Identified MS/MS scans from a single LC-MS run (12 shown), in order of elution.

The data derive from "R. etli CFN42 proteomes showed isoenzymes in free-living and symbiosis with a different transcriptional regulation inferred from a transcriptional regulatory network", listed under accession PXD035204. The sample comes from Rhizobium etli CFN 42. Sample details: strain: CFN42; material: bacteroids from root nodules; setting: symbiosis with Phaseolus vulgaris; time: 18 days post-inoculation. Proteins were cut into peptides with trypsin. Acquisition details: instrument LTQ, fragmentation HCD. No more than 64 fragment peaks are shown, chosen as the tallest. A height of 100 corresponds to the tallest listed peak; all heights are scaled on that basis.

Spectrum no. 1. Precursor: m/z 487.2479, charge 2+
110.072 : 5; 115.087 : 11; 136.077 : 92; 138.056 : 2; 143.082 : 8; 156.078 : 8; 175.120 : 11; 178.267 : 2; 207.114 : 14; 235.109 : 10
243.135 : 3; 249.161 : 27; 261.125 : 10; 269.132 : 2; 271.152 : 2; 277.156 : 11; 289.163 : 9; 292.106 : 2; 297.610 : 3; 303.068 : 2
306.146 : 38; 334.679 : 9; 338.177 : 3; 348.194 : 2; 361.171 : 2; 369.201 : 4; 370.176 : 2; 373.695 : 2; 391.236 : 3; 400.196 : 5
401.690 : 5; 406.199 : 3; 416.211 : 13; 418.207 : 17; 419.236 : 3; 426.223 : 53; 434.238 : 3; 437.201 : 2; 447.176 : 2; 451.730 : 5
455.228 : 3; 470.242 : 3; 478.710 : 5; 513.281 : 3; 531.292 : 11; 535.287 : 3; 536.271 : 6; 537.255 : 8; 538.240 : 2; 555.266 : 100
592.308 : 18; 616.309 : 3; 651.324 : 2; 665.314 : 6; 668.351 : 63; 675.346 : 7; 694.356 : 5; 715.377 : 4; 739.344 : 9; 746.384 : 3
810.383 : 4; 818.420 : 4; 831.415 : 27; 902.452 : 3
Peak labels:
555.266 y5
136.077 immonium Y
668.351 y6
426.223 y4
306.146 b3
249.161 int(YL-CO)
831.415 y7
416.211 y7^2+
277.156 int(YL)
115.087 a2
334.679 y6^2+
143.082 b2
537.255 y5-H2O
156.078 y1
400.196 int(EGGR)
451.730 y8^2+
110.072 immonium H
369.201 y3
818.420 b8
243.135 int(LE)
902.452 y8
406.199 int(YLE)
271.152 int(GGR)
348.194 int(AYL)
538.240 y5-NH3
269.132 y5-H2O^2+
651.324 y6-NH3
Sequence: AAYLEGGRH
Probability: 0.99
Share of listed intensity explained: 72%
Another precursor seems to contribute: YAM[Oxidation]GTSTAR/2 at m/z 487.23, with y1 175.120, b2 235.109, y4 434.238, y5 535.287, y6 592.308, y7 739.344, y8 810.383

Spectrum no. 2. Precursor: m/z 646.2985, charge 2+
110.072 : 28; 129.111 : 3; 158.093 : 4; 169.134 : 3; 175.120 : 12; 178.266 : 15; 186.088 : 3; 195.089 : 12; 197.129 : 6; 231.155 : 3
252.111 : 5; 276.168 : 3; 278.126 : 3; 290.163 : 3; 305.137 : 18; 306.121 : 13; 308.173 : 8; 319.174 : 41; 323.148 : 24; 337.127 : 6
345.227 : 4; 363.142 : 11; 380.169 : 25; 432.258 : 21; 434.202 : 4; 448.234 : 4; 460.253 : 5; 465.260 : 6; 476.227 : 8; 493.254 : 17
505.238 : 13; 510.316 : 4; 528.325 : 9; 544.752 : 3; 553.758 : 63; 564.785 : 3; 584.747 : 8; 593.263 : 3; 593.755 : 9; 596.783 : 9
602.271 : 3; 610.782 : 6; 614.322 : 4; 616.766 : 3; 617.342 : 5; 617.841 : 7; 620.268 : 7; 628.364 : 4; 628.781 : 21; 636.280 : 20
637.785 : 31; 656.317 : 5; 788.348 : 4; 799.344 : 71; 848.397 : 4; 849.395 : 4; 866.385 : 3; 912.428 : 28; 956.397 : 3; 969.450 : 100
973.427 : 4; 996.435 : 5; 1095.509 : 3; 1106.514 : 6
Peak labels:
969.450 y9
799.344 y7
553.758 y10^2+
319.174 y3
637.785 parent-NH3^2+
110.072 immonium H
912.428 y8
380.169 b4
323.148 b3
636.280 y6
305.137 b3-H2O
493.254 b5
306.121 b3-NH3
505.238 y5
175.120 y1
195.089 int(HG)
363.142 b4-NH3
308.173 int(HGI)
476.227 b5-NH3
465.260 a5
1106.514 y10
610.782 y11^2+
656.317 b6
252.111 int(NH)
973.427 b9
434.202 y4
158.093 a2
544.752 y10-H2O^2+
186.088 b2
602.271 y11-NH3^2+
956.397 b9-NH3
Sequence: ANHGIYMADSGR
Probability: 0.99
Share of listed intensity explained: 75%

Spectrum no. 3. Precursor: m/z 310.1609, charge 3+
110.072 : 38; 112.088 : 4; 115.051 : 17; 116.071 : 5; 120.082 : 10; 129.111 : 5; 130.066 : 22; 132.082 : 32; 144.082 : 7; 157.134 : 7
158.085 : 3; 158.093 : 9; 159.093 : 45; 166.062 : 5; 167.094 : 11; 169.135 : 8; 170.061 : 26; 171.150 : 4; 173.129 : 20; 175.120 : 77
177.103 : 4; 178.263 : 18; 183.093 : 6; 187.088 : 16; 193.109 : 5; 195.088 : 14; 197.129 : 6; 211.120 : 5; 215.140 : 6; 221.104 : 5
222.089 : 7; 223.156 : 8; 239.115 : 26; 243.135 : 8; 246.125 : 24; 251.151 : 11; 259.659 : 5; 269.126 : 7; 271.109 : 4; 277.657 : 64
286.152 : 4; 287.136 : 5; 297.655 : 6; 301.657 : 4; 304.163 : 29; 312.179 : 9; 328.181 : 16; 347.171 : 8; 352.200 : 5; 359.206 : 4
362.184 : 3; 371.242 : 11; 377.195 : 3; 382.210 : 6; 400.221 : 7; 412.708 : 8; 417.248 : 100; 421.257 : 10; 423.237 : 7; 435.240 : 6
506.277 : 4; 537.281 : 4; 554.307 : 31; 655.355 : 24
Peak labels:
417.248 y3
175.120 y1
277.657 y4^2+
159.093 immonium W
110.072 immonium H
554.307 y4
304.163 y2
239.115 int(TH)
246.125 a2
655.355 y5
328.181 y5^2+
251.151 int(HL)
158.093 y1-NH3
223.156 int(HL-CO)
243.135 int(LE)
347.171 a3
412.708 y6-NH3^2+
400.221 y3-NH3
215.140 int(LE-CO)
352.200 int(THL)
211.120 int(TH-CO)
221.104 int(TH-H2O)
287.136 y2-NH3
286.152 y2-H2O
112.088 immonium R-NH3
537.281 y4-NH3
Sequence: SWTHLER
Probability: 0.99
Share of listed intensity explained: 62%

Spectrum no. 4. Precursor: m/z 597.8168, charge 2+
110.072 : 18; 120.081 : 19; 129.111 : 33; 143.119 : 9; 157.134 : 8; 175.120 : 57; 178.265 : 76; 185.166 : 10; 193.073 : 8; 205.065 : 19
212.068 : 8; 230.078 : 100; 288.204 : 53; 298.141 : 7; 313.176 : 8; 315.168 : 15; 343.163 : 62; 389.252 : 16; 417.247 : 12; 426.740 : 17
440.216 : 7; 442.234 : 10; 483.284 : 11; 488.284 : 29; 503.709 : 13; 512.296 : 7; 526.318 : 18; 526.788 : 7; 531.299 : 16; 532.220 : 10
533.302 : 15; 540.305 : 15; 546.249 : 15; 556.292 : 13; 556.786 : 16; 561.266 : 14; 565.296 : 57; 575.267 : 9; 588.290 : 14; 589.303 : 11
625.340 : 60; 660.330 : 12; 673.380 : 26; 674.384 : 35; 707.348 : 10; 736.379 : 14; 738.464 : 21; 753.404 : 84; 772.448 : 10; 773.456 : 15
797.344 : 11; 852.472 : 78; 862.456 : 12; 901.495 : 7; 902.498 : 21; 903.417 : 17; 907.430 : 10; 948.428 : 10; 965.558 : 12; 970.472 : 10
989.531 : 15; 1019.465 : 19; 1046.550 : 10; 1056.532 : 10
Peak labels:
230.078 b2
753.404 y6
852.472 y7
343.163 b3
625.340 y5
175.120 y1
288.204 y2
488.284 y4
110.072 immonium H
426.740 y7^2+
531.299 y9-H2O^2+
315.168 a3
540.305 y9^2+
736.379 y6-NH3
965.558 y8
417.247 y3
589.303 parent-NH3^2+
483.284 y8^2+
442.234 b4
707.348 b6
907.430 b8
212.068 b2-H2O
313.176 y5^2+
Sequence: DNIVQHAELR
Probability: 0.99
Share of listed intensity explained: 51%
Another precursor seems to contribute: M[Oxidation]GSEVFHTLR/2 at m/z 596.79, with b2 205.065, y3 389.252, y5 673.380, y6 772.448, y7 901.495

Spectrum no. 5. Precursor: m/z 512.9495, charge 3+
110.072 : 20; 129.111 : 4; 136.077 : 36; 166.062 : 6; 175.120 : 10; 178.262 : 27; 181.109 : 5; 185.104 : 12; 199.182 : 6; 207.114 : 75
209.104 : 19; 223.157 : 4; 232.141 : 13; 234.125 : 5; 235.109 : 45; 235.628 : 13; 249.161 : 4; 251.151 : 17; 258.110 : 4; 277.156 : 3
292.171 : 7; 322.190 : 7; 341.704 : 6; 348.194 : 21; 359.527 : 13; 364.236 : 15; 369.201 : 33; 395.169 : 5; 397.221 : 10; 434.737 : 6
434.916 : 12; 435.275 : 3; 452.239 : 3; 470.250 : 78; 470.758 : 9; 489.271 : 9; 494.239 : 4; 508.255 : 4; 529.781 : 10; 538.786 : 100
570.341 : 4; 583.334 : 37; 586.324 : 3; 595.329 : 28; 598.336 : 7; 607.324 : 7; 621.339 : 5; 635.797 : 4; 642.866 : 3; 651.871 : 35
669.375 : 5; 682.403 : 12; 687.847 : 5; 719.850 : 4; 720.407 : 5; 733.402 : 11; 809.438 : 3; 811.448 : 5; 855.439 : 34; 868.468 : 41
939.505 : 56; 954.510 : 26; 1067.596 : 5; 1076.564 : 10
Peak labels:
538.786 y10^2+
470.250 y4
207.114 a2
939.505 y9
235.109 b2
868.468 y8
583.334 y5
136.077 immonium Y
651.871 y12^2+
855.439 b8
369.201 y3
595.329 y11^2+
954.510 b9
348.194 b3
110.072 immonium H
209.104 int(HA)
251.151 int(IH)
364.236 int(IIH)
232.141 y2
235.628 y4^2+
682.403 y6
434.916 y12^3+
185.104 y3^2+
733.402 y13^2+
529.781 y10-H2O^2+
397.221 y7-H2O^2+
175.120 y1
1076.564 y10
489.271 y13^3+
598.336 b5
322.190 int(IHA)
292.171 y5^2+
341.704 y6^2+
434.737 y8^2+
669.375 b6
395.169 int(HAGE)
181.109 int(HA-CO)
811.448 y7
1067.596 b10
249.161 int(YI-CO)
570.341 a5
258.110 int(AGE)
223.157 int(IH-CO)
277.156 int(YI)
435.275 int(IIHA)
452.239 y4-H2O
586.324 y11-H2O^2+
642.866 y12-H2O^2+
Sequence: AYIIHAGEVLTHGR
Probability: 0.99
Share of listed intensity explained: 89%

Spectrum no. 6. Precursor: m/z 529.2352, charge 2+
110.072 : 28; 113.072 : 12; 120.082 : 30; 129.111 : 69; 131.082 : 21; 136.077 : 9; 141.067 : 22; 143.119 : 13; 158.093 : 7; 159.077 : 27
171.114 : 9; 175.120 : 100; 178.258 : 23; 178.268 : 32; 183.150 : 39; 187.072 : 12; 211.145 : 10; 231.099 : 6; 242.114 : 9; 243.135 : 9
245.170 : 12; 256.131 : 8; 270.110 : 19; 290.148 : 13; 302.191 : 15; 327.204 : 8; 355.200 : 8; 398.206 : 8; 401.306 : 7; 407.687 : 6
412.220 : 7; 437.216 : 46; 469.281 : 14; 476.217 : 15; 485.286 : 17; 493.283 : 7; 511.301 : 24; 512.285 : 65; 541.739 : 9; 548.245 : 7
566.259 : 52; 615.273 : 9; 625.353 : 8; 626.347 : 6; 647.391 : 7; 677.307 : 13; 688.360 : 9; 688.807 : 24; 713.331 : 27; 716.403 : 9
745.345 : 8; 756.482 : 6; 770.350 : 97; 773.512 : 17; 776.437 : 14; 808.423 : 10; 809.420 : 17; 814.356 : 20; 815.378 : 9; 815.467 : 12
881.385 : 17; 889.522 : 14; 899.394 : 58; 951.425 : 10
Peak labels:
175.120 y1
770.350 y6
899.394 y7
566.259 y4
437.216 y3
120.082 immonium F
713.331 y5
159.077 b2
141.067 b2-H2O
131.082 a2
270.110 b3-H2O
881.385 y7-H2O
290.148 y2
187.072 int(EG)
548.245 y4-H2O
158.093 y1-NH3
231.099 int(TE)
Sequence: GTEGFEFDR
Probability: 0.99
Share of listed intensity explained: 44%

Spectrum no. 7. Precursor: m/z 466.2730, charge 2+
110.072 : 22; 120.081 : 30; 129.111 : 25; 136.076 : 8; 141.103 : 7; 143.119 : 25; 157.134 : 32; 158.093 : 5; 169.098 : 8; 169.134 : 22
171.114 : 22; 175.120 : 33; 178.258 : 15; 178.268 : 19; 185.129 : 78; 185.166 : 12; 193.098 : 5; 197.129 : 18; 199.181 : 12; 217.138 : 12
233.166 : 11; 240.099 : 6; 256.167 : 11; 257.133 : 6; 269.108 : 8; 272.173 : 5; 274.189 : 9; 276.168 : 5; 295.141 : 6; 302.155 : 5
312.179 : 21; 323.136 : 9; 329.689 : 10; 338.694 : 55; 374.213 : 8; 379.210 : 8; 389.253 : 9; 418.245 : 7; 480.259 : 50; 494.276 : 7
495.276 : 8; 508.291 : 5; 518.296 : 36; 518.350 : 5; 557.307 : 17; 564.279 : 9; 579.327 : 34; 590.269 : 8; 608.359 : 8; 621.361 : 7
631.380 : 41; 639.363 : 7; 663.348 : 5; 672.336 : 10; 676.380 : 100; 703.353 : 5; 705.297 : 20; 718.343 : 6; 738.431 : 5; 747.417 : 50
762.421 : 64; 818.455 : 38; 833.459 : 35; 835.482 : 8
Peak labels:
676.380 y6
185.129 b2
338.694 y6^2+
480.259 y4
747.417 y7
818.455 y8
579.327 y5
175.120 y1
157.134 a2
120.081 immonium F
169.134 int(PV-CO)
197.129 int(PV)
256.167 b3
329.689 y6-H2O^2+
379.210 y3
169.098 int(AP)
374.213 y7^2+
141.103 int(AP-CO)
158.093 y1-NH3
Sequence: IAAPVTFGR
Probability: 0.99
Share of listed intensity explained: 50%

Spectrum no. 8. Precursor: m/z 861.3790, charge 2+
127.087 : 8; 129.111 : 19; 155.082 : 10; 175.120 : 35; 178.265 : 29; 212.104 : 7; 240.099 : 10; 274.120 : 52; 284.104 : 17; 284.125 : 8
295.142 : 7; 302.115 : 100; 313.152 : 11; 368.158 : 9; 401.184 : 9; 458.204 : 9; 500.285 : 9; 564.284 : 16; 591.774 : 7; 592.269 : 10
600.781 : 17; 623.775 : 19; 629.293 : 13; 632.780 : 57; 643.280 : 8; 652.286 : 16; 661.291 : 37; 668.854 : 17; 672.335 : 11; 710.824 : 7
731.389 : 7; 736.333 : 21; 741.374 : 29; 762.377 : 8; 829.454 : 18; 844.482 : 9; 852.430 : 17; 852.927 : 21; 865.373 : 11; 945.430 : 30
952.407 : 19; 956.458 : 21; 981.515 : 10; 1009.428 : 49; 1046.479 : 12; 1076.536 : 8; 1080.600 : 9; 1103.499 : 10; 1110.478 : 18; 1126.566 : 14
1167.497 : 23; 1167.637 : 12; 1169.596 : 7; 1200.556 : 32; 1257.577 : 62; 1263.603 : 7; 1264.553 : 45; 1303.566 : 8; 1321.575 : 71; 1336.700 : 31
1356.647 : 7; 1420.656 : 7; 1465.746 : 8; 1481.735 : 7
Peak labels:
302.115 b2
1321.575 y13
1257.577 y13-CH4SO
632.780 y12^2+
274.120 a2
1009.428 y9
1264.553 y12
661.291 y13^2+
175.120 y1
1200.556 y12-CH4SO
945.430 y9-CH4SO
1167.497 y11
736.333 y6
623.775 y12-H2O^2+
952.407 y8
1110.478 y10
284.104 b2-H2O
600.781 y12-CH4SO^2+
652.286 y13-H2O^2+
564.284 y4
629.293 y13-CH4SO^2+
1046.479 y10-CH4SO
865.373 y7
672.335 y6-CH4SO
313.152 int(GPGT)
1103.499 y11-CH4SO
155.082 int(GP)
458.204 b4
500.285 y4-CH4SO
401.184 b3
127.087 int(GP-CO)
1303.566 y13-H2O
710.824 y14^2+
1356.647 y14-CH4SO
212.104 int(GPG)
1420.656 y14
Sequence: DWVGPGTGSEGDM[Oxidation]LER
Probability: 0.99
Share of listed intensity explained: 71%
Another precursor seems to contribute: QQEPLGLGHAVWC[Carbamidomethyl]AR/2 at m/z 861.43, with y4 592.269, y6 762.377, y8 956.458, y10 1126.566, y12 1336.700, y13 1465.746

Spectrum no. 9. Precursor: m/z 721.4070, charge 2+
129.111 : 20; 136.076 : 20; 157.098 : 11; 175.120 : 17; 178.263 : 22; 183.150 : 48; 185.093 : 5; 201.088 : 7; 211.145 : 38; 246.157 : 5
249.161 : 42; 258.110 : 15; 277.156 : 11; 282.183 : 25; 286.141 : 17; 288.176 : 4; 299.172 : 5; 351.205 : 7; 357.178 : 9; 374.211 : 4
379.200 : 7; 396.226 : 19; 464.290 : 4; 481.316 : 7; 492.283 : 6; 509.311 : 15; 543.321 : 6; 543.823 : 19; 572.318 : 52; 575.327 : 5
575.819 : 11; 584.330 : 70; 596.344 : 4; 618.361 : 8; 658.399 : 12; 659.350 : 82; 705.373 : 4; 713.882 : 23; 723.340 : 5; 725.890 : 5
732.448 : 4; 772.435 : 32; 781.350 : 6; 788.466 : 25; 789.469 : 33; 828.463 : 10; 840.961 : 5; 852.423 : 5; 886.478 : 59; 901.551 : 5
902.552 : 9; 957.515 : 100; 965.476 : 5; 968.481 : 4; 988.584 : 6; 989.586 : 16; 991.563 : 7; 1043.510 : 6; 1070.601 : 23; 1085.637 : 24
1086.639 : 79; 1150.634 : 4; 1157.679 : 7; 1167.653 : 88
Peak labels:
788.466 y8
1085.637 y11
175.120 y1
286.141 b3
157.098 b2
357.178 b4
618.361 y6
988.584 y10
543.321 y11^2+
246.157 y2
901.551 y9
Sequence: VGEAPSIGLSATLAR
Probability: 0.90
Share of listed intensity explained: 11%

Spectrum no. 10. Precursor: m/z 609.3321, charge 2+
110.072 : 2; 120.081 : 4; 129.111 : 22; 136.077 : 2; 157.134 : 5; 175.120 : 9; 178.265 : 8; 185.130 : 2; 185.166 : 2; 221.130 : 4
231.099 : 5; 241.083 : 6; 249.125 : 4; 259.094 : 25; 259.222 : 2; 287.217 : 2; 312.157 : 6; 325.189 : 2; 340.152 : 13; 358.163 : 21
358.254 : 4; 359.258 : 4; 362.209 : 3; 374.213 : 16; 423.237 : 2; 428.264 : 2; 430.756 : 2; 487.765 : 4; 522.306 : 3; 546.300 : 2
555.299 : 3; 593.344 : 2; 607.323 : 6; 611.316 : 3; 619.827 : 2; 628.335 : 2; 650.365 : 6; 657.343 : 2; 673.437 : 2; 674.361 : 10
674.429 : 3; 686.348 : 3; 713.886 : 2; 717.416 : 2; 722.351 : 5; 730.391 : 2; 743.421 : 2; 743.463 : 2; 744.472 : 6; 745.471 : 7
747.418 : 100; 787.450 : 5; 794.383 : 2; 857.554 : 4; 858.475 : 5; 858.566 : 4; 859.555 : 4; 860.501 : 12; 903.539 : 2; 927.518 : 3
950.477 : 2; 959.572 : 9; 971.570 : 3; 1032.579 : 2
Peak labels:
747.418 y7
259.094 b2
358.163 b3
374.213 y7^2+
340.152 b3-H2O
860.501 y8
175.120 y1
959.572 y9
241.083 b2-H2O
650.365 y6
231.099 a2
249.125 int(FT)
221.130 int(FT-CO)
120.081 immonium F
522.306 y4
593.344 y5
423.237 y3
430.756 y8^2+
730.391 y7-NH3
325.189 int(PGAV)
Sequence: EEVLPGAVFTR
Probability: 0.99
Share of listed intensity explained: 59%

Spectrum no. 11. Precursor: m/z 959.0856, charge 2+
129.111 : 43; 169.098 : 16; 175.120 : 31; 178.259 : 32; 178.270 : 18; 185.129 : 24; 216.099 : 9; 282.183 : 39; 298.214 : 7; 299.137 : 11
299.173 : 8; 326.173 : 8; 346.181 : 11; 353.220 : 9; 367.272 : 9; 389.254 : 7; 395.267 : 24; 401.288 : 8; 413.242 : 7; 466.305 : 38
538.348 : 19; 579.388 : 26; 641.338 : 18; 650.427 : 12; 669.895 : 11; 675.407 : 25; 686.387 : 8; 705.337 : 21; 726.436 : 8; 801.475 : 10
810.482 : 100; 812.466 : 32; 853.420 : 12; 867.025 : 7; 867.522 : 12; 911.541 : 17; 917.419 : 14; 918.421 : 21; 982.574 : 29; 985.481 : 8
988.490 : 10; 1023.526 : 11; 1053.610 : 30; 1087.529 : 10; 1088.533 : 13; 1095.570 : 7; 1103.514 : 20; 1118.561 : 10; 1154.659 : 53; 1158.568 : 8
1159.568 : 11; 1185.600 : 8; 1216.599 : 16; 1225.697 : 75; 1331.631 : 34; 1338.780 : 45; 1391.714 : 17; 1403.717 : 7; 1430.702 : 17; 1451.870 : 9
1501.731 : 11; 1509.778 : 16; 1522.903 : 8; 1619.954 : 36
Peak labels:
810.482 y15^2+
1225.697 y11
1154.659 y10
1338.780 y12
282.183 int(AIP)
466.305 b5
1619.954 y15
812.466 y6
175.120 y1
1053.610 y9
982.574 y8
579.388 b6
675.407 y5
185.129 b2
395.267 b4
538.348 y4
911.541 y7
169.098 int(PA)
867.522 y16^2+ 13C
669.895 y12^2+
801.475 y15-H2O^2+
1451.870 y13
367.272 a4
353.220 int(AIPA)
1522.903 y14
401.288 y3
726.436 y13^2+
298.214 b3
867.025 y16^2+
Sequence: IAIPALLATAAVHHHLIR
Probability: 0.99
Share of listed intensity explained: 60%

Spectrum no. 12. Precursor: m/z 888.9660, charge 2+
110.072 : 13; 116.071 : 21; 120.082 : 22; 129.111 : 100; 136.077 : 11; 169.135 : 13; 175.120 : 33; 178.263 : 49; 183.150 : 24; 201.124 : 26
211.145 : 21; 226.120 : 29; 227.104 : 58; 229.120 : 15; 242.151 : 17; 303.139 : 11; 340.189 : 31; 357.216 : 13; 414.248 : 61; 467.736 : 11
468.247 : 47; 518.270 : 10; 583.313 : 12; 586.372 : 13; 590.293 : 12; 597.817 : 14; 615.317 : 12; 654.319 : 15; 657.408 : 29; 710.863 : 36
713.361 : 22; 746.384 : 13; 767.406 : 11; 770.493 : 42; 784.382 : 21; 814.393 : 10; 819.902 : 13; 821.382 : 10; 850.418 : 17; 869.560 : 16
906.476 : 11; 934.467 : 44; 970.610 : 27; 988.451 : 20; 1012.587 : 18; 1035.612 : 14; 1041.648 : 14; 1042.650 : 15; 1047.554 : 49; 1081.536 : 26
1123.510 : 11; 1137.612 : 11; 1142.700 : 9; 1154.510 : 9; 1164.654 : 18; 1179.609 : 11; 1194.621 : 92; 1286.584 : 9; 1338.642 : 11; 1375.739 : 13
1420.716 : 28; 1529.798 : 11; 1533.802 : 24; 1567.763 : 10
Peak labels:
1194.621 b11
227.104 y2-NH3
1047.554 b10
468.247 y4-H2O
934.467 b9
710.863 b13^2+
340.189 y3-NH3
226.120 y2-H2O
1420.716 b13
201.124 int(LD-CO)
1533.802 b14
183.150 a2
713.361 y6-NH3
120.082 immonium F
211.145 b2
116.071 y1
242.151 int(LQ)
229.120 int(LD)
597.817 b11^2+
110.072 immonium H
357.216 y3
583.313 y5
467.736 b9^2+
767.406 b14^2+
906.476 a9
Sequence: LPLDETGAHIFPELQP
Probability: 0.99
Share of listed intensity explained: 47%